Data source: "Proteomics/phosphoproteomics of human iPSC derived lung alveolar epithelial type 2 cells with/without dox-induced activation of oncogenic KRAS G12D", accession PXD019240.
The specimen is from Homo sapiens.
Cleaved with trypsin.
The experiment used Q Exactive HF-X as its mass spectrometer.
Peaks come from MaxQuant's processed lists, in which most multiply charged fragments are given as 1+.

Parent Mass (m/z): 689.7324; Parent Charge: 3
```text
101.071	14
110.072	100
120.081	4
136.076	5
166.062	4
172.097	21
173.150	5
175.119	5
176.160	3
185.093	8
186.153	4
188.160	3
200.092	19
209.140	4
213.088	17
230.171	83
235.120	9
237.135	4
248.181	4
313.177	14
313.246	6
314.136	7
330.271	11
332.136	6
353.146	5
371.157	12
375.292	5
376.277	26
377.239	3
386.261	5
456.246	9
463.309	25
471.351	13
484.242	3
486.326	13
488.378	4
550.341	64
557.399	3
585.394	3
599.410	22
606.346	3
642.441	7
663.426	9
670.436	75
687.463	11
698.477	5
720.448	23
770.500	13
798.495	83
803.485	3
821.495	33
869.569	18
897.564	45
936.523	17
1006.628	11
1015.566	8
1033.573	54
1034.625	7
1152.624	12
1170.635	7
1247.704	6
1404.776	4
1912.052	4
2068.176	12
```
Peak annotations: {"101.071": "imm(Q)", "110.072": "imm(H)", "185.093": "int. PD-CO", "209.140": "int. VH-CO", "213.088": "int. PD", "230.171": "cleaved tag", "235.120": "int. HP", "237.135": "int. VH", "314.136": "int. PDT", "371.157": "int. PDTG", "376.277": "y1", "456.246": "int. K[+100.0160]QV", "463.309": "y2", "484.242": "int. PDTGI", "550.341": "y3", "642.441": "a3", "663.426": "y4", "670.436": "b3", "720.448": "y5", "770.500": "a4", "798.495": "b4", "803.485": "y6-H2O", "821.495": "y6", "869.569": "a5", "897.564": "b5", "936.523": "y7", "1006.628": "a6", "1015.566": "y8-H2O", "1033.573": "y8", "1034.625": "b6", "1152.624": "y9-H2O", "1170.635": "y9", "1404.776": "b10"}
Assignment: [+229.1629]-VLK[+100.0160]QVHPDTGISSK[+229.1629], good
Elemental formula: C86[13C]8H157N21[15N]2O28 | Calculated mass: 2066.1777 Da | Precursor error: -1.1 ppm | Matched intensity: 78% | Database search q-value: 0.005 | Observed mass: 2066.175 Da